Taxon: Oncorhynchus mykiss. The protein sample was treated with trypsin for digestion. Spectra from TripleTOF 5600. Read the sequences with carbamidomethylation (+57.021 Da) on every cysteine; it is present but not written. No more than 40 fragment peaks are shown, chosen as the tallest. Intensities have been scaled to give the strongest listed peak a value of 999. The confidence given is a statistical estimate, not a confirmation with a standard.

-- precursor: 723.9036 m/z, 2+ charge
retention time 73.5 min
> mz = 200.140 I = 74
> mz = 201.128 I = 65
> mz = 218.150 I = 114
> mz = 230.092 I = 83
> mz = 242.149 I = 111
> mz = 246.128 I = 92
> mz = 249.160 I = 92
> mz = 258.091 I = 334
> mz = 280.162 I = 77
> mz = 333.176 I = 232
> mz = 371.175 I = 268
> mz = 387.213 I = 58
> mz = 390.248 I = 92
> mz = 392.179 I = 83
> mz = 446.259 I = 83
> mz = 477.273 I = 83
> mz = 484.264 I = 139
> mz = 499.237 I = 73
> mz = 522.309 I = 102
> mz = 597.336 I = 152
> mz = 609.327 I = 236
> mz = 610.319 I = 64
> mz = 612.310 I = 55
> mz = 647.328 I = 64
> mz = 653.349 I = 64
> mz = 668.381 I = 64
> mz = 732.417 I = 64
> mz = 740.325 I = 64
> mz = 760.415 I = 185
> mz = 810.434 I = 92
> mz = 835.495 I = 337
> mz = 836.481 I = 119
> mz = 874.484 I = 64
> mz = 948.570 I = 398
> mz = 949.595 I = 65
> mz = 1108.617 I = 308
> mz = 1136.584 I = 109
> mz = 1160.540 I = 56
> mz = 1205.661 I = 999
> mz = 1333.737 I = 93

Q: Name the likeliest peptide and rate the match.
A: {"IGAPCLLLYIDAK": 0.99}

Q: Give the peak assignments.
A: 200.140 [y2-18] | 218.150 [y2] | 242.149 [b3] | 258.091 [internal PC] | 333.176 [y3] | 371.175 [internal PCL] | 446.259 [y4] | 499.237 [b5] | 609.327 [y5] | 612.310 [b6] | 835.495 [y7] | 948.570 [y8] | 1108.617 [y9] | 1205.661 [y10] | 1333.737 [y12]

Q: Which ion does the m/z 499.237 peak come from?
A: The ion b5 accounts for m/z 499.237: the first 5 residues (IGAPC), charge 1+.

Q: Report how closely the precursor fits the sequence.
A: Calculated m/z 723.9049 implies an error of -1.8 ppm.